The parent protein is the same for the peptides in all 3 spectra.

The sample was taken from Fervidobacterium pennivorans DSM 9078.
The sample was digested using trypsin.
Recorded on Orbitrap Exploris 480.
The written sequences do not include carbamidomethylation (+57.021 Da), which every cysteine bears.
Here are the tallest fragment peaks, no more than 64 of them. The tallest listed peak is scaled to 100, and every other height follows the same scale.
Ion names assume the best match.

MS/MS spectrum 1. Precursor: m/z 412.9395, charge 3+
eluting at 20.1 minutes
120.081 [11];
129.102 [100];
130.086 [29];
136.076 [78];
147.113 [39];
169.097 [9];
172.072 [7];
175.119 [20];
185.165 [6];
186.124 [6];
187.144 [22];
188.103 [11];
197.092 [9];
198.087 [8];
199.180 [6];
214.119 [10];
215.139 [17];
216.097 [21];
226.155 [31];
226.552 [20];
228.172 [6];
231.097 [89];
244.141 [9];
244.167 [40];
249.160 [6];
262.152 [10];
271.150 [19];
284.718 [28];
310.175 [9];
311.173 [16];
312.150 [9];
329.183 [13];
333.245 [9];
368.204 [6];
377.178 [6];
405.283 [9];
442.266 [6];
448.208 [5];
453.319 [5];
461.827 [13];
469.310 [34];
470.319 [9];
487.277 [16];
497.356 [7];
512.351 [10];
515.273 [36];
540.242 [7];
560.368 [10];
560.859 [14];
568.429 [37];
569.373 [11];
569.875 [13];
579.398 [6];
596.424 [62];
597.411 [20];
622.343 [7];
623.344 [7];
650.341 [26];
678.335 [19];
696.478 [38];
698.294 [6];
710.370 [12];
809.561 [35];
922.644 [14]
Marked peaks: 147.113 = y1 +K; 244.167 = y2 +P; 469.310 = y4 +PK; 597.411 = y5 +K; 696.478 = y6 +V; 809.561 = y7 +I; 405.283 = y7²⁺; 922.644 = y8 +L; 461.827 = y8²⁺; 512.351 = y9²⁺ +T; 569.373 = y10²⁺ +N; 214.119 = b2 +VN; 129.102 = y1-H2O; 130.086 = y1-NH3; 226.155 = y2-H2O; 560.368 = y10-H2O²⁺; 560.859 = y10-NH3²⁺; 197.092 = b2-NH3; 186.124 = a2; 311.173 = internal-NTL-H2O; 329.183 = internal-NTL; 442.266 = internal-NTLI; 453.319 = internal-VKPK; 569.875 = y10²⁺ 13C
ID: VNTLIVKPKPK [confident, 99%]

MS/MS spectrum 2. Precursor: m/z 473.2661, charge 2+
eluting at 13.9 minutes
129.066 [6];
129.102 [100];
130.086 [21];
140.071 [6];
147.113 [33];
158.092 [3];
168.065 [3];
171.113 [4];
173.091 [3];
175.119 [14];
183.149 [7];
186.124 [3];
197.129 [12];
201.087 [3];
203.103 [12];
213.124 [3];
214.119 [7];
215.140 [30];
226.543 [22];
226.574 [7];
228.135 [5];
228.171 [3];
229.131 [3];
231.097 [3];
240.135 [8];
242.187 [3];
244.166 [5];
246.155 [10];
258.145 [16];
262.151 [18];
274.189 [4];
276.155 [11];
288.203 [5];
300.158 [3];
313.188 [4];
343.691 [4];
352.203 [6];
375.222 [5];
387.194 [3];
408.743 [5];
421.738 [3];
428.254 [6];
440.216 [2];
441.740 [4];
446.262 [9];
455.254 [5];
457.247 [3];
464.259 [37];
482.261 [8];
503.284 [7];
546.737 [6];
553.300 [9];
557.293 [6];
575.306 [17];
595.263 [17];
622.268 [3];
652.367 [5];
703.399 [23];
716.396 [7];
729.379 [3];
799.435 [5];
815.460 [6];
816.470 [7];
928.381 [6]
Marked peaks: 147.113 = y1 +K; 276.155 = y2 +E; 375.222 = y3 +V; 446.262 = y4 +A; 575.306 = y5 +E; 703.399 = y6 +K; 352.203 = y6²⁺; 816.470 = y7 +I; 408.743 = y7²⁺; 799.435 = b7; 129.102 = y1-H2O; 130.086 = y1-NH3; 258.145 = y2-H2O; 428.254 = y4-H2O; 557.293 = y5-H2O; 343.691 = y6-NH3²⁺; 482.261 = b4-H2O; 553.300 = b5-H2O; 652.367 = b6-H2O; 215.140 = a2; 464.259 = p-H2O²⁺; 171.113 = internal-AV; 173.091 = internal-EA-CO; 201.087 = internal-EA; 242.187 = internal-IK; 300.158 = internal-EAV
ID: EIKEAVEK [confident, 99%]

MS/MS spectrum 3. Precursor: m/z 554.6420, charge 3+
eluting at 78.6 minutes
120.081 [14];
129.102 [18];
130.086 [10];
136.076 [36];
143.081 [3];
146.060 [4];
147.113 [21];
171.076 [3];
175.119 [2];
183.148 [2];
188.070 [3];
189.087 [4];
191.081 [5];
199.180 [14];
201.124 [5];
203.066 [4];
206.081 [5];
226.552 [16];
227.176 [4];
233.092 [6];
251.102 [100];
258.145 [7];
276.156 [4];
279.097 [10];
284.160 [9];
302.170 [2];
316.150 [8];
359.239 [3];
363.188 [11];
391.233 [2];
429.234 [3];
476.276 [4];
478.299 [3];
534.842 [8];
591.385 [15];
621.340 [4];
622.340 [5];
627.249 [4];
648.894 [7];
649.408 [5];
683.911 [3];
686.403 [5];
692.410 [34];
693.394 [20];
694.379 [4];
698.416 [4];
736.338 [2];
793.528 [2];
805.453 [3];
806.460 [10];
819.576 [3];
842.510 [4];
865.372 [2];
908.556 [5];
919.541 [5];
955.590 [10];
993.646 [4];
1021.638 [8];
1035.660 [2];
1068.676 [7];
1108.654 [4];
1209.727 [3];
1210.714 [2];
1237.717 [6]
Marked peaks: 147.113 = y1 +K; 276.156 = y2 +E; 363.188 = y3 +S; 476.276 = y4 +I; 686.403 = y6 +PI; 842.510 = y7 +R; 955.590 = y8 +I; 478.299 = y8²⁺; 1068.676 = y9 +I; 534.842 = y9²⁺; 591.385 = y10²⁺ +I; 648.894 = y11²⁺ +D; 692.410 = y12²⁺ +S; 279.097 = b2 +DY; 129.102 = y1-H2O; 130.086 = y1-NH3; 258.145 = y2-H2O; 251.102 = a2; 199.180 = internal-II-CO; 201.124 = internal-IS; 203.066 = internal-SD; 227.176 = internal-II; 316.150 = internal-SDI; 429.234 = internal-SDII; 136.076 = imm. Y
ID: DYSDIIIRPIISEK [confident, 99%]

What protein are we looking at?
Large ribosomal subunit protein uL23 (rplW, H9UD95).

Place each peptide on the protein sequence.
DYSDIIIRPIISEK (4-17), EIKEAVEK (39-46), VNTLIVKPKPK (55-65).

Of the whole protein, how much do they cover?
The protein has 100 residues and they cover 33 of them (33%).